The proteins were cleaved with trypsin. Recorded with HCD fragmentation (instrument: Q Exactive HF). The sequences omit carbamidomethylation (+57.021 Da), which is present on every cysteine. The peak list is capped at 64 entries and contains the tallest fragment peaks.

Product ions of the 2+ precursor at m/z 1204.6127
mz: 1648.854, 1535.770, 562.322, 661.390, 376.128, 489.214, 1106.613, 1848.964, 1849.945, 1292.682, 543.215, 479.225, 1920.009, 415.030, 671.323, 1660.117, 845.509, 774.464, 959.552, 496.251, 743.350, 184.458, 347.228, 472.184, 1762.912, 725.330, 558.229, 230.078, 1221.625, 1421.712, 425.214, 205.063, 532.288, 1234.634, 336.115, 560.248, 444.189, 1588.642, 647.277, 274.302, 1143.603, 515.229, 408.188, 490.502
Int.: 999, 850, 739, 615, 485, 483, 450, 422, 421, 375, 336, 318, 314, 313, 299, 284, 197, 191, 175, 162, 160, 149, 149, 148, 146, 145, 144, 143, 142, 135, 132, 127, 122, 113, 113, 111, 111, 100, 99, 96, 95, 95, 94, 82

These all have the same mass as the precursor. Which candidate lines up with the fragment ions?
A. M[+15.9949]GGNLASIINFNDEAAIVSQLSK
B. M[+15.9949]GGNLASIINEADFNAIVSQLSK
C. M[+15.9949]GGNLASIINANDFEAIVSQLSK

Which one? B, M[+15.9949]GGNLASIINEADFNAIVSQLSK. Compare the matched b and y ions: 15 for A, 18 for B and 15 for C.

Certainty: 0.99
Peak identities: 347.228 -> y3, 562.322 -> y5, 661.390 -> y6, 774.464 -> y7, 845.509 -> y8, 959.552 -> y9, 1106.613 -> y10, 1292.682 -> y12, 1421.712 -> y13, 1535.770 -> y14, 1648.854 -> y15, 1848.964 -> y17, 1920.009 -> y18, 205.063 -> b2, 376.128 -> b4, 489.214 -> b5, 560.248 -> b6, 647.277 -> b7, 425.214 -> b5-CH4SO, 472.184 -> b5-NH3, 496.251 -> b6-CH4SO, 543.215 -> b6-NH3